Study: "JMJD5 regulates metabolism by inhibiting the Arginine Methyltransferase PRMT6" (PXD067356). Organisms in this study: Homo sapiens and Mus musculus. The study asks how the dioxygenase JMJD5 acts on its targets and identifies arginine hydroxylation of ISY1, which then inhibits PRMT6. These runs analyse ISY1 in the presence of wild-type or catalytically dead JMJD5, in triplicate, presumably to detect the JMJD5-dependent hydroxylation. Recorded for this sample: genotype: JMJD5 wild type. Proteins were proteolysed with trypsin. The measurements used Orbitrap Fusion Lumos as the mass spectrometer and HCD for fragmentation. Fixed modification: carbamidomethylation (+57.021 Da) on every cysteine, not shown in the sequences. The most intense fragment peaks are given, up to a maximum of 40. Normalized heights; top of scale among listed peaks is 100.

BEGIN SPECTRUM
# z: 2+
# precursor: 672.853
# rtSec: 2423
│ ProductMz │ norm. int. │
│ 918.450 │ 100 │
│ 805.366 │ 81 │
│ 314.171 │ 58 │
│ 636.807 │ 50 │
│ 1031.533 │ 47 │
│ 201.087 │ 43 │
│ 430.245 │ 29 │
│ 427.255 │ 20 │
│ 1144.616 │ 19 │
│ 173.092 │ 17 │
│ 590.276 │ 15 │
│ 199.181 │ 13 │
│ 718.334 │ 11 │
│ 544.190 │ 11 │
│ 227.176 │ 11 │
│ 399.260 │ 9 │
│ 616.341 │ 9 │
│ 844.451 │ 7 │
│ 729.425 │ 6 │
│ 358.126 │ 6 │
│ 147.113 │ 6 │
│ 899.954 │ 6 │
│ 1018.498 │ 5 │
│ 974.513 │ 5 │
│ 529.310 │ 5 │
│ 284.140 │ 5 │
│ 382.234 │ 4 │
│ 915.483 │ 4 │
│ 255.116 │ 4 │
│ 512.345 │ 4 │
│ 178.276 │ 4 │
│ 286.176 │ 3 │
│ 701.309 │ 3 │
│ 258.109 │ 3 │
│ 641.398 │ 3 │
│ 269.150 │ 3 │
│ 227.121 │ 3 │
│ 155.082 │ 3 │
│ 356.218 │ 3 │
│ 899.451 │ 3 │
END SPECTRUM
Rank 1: AELLLSQCPWK [0.99]
Formula: C61H97N15O17S
Monoisotopic mass: 1343.6908 Da
Matched intensity: 77%
Bonds covered: 8 of 10
Residues the ladder does not order: A1-E2, P9-W10
Matched peaks:
147.11  y_1
173.09  a_2
199.18  internal LL-CO
201.09  b_2
227.18  internal LL
284.14  internal PW
286.18  a_3
314.17  b_3
356.22  internal ELL
399.26  a_4
427.26  b_4
430.25  y_3
590.28  y_4
701.31  y_5-NH3
718.33  y_5
805.37  y_6
918.45  y_7
1031.53  y_8
1144.62  y_9